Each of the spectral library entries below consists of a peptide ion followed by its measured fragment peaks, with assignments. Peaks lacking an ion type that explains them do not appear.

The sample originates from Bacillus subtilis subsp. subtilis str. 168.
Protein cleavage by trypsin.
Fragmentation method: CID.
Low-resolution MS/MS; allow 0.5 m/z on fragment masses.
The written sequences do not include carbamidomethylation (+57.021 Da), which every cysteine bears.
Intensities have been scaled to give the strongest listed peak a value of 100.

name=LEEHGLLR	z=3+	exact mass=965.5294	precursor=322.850
#m/z	Height [%]	label
175.11	2	y1
199.16	10	y5+++
215.12	14	a2
243.10	17	b2
255.12	5	b4++
288.19	5	y2
298.29	6	y5++
316.84	11	prec-H2O+++
353.66	43	y6-H2O++
362.80	56	y6++
418.32	100	y7-H2O++
427.34	100	y7++
458.38	10	y4
459.34	2	y4 iso1
//
P(correct): 99%